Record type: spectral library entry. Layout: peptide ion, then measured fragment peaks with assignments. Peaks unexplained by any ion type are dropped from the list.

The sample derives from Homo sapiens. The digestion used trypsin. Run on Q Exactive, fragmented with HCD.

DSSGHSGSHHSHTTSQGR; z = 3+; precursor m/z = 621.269
158.092	75	y1-NH3+
175.070	95	a2+
203.065	98	b2+
225.097	92	int(HS)
272.087	93	b3-H2O+
329.108	128	b4-H2O+
393.695	150	y7++
428.207	267	y8-H2O++
437.212	257	y8++
456.182	168	a5+
484.180	152	b5+
496.734	112	y9-H2O++
505.743	170	y9++
524.908	137	y15+++
538.707	116	b11++
548.277	254	y5+
553.917	372	y16+++
571.218	88	b6+
574.262	94	y10++
582.929	194	y17+++
615.264	999	precursor-H2O+++
646.293	122	y12++
646.796	172	y12++ 13C
649.327	337	y6+
680.806	207	y13-H2O++
689.812	736	y13++
749.836	96	y14-NH3++
758.335	95	y14++
758.837	111	y14++ 13C
786.379	410	y7+
834.315	94	b9-H2O+
835.323	97	b17-H2O++
852.328	250	b9+
873.416	313	y8+
1010.474	111	y9+
ID confidence: 99%

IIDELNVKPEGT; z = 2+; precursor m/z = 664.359
120.066	43	y1+
159.076	45	y2-H2O+
199.180	999	a2+
227.175	280	b2+
284.125	42	int(PEG)
327.202	83	int(LNV)
342.203	169	b3+
357.176	49	int(ELN)
358.160	232	int(IDE)
385.171	49	y4-H2O+
403.182	322	y4+
443.249	47	a4+
471.245	159	b4+
472.199	183	int(DELN)
513.271	59	y5-H2O+
531.277	367	y5+
630.345	101	y6+
986.513	64	y9+
1101.542	350	y10+
1214.623	45	y11+
ID confidence: 99%

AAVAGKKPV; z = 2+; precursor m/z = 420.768
70.066	244	imm(P)
72.081	999	imm(V)
84.081	402	imm(K-NH3)
101.108	24	imm(K)
115.087	269	a2+
143.081	315	b2+
143.118	169	int(AV-CO)
171.113	133	int(AV)
186.124	222	int(GK)
197.128	121	y2-H2O+
215.139	193	y2+
226.155	20	int(KP)
242.149	254	b3+
257.161	130	int(AGK)
257.195	40	int(KK)
300.196	184	y6++
313.187	38	b4+
314.218	106	int(GKK)
343.233	110	y3+
349.731	298	y7++
356.229	47	int(VAGK)
370.208	20	b5+
385.253	294	y8++
528.350	196	y5+
599.387	323	y6+
626.395	32	b7+
698.455	71	y7+
ID confidence: 99%